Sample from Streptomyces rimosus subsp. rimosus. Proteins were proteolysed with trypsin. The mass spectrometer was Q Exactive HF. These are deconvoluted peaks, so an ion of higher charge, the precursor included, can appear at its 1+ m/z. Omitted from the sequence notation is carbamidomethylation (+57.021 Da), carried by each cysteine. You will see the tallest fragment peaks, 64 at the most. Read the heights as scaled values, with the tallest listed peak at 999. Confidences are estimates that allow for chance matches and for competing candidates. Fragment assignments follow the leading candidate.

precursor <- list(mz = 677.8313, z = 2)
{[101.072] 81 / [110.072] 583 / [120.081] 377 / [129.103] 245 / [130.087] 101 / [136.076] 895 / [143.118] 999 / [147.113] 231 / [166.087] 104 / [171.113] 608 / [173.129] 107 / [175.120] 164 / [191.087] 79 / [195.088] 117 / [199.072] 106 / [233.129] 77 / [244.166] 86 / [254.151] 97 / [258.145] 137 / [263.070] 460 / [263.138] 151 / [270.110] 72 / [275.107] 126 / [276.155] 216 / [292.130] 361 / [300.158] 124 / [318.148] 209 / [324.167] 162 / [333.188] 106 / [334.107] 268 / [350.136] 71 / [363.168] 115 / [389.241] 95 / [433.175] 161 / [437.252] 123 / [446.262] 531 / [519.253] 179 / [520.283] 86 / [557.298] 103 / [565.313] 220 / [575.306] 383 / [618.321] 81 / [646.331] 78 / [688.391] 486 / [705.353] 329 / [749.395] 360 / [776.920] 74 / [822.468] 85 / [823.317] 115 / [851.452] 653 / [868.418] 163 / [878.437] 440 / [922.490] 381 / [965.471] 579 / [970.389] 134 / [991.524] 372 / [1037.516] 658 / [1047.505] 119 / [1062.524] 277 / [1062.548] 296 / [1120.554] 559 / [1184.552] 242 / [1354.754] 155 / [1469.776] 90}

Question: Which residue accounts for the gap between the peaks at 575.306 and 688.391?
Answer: Gap of 113.085 observed, consistent with residue mass 113.084 for leucine or isoleucine (L/I).

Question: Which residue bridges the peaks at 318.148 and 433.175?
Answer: The match is aspartate (D): gap 115.027, residue mass 115.027.

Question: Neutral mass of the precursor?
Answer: Mass (neutral) 1353.648 Da, computed as (m/z − 1.00728) × 2.

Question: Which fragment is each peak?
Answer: {"y1-H2O": 129.103, "y1-NH3": 130.087, "Y immonium": 136.076, "a2": 143.118, "y1": 147.113, "b2": 171.113, "b3-CH4SO": 254.151, "y2-H2O": 258.145, "int(M[+15.9949]D)": 263.070, "y2": 276.155, "int(LEG)": 300.158, "b3": 318.148, "int(M[+15.9949]DA)": 334.107, "int(DAY)": 350.136, "y3": 389.241, "b4": 433.175, "y4": 446.262, "y5-H2O": 557.298, "y5": 575.306, "y6": 688.391, "y7": 851.452, "y8": 922.490, "y9": 1037.516, "y10-CH4SO": 1120.554, "y10": 1184.552}

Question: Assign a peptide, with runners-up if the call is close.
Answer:
  AVM[+15.9949]DAYLEGLEK (confidence 0.99)